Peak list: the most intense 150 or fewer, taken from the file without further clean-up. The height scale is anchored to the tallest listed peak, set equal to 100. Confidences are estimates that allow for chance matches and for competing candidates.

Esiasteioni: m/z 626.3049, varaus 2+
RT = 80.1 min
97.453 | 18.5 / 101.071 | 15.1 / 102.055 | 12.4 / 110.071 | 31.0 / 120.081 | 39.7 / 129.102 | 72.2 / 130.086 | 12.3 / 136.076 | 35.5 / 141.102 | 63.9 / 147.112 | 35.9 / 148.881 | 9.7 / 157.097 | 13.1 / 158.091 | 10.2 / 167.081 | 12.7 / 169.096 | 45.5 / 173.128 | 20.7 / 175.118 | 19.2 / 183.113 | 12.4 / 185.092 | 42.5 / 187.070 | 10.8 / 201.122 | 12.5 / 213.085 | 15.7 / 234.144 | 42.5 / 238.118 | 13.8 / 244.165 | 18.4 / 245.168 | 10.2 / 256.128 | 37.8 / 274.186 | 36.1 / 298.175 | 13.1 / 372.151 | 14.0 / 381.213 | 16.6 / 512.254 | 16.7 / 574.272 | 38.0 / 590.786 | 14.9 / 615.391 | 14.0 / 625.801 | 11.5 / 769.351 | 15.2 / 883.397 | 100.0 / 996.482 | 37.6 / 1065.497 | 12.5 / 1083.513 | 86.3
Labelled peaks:
mz,ion
147.112,y1 +K
234.144,y2 +S
381.213,y3 +F
512.254,y4 +M
769.351,y6 +EQ
883.397,y7 +N
996.482,y8 +I
1083.513,y9 +S
590.786,y10^2 +P
169.096,b2 +AP
256.128,b3 +S
129.102,y1-H2O
130.086,y1-NH3
1065.497,y9-H2O
238.118,b3-H2O
141.102,a2
157.097,int(PS-CO)
167.081,int(PS-H2O)
173.128,int(SI-CO)
183.113,int(SI-H2O)
185.092,int(PS)
201.122,int(SI)
298.175,int(PSI)
372.151,int(NEQ)
101.071,immonium Q
102.055,immonium E
120.081,immonium F
Candidates, best first:
* APSINEQMFSK [99%]
Mods: none; Calculated mass: 1250.5965 Da; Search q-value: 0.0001; Neutral mass: 1250.595 Da; Residues whose order the peaks leave open: E6-Q7

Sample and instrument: Protease: trypsin. Instrument | Q Exactive Plus.